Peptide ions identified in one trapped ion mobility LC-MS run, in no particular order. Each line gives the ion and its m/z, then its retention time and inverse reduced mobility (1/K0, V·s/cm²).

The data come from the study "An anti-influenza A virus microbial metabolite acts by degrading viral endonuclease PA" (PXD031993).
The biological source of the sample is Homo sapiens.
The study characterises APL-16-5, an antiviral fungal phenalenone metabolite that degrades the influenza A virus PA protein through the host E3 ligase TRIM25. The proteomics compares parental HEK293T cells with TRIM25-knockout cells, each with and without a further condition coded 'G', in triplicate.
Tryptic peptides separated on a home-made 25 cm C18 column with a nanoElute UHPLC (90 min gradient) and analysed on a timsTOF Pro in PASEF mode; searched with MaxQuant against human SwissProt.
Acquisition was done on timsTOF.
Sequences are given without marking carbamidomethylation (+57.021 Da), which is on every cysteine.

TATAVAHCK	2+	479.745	6.2	0.850
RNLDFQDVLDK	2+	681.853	44.5	0.962
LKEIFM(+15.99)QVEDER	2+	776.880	20.2	1.047
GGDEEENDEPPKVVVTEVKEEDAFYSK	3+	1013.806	47.6	1.067
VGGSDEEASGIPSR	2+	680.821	14.8	0.957
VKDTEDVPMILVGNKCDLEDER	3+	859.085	48.6	0.973
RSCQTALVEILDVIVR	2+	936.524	85.3	1.161
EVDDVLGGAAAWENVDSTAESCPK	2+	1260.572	62.0	1.301
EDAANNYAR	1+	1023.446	7.5	1.356
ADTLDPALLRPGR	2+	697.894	40.2	1.017
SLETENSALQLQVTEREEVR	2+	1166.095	43.0	1.259
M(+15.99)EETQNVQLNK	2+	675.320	11.6	0.957
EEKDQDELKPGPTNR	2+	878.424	7.7	1.079
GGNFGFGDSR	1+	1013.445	25.4	1.164
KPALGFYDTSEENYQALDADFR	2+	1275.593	61.2	1.305
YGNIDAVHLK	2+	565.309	25.8	0.910
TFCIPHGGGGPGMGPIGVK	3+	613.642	48.0	0.846
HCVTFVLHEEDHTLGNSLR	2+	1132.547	36.1	1.275
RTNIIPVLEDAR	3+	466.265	41.2	0.795
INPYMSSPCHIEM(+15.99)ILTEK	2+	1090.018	59.9	1.278
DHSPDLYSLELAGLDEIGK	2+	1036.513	77.6	1.199
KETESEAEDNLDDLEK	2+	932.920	24.6	1.114
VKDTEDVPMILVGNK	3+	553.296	46.9	0.781
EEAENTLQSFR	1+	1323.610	29.9	1.341
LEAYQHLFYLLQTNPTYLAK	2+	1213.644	80.6	1.342
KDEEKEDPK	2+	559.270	0.3	0.857
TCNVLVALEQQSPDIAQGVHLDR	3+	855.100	70.6	0.982
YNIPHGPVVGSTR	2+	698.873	28.8	0.985
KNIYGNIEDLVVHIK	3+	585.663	61.9	0.873
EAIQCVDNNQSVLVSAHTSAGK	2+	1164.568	30.4	1.279
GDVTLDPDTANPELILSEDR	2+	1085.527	66.8	1.223
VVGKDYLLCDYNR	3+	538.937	35.0	0.805
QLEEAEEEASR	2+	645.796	11.5	0.930
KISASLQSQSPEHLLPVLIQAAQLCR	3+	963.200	76.3	1.057
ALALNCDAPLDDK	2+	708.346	39.0	1.004
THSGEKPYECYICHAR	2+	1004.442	15.5	1.122
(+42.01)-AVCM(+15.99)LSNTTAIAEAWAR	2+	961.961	75.7	1.143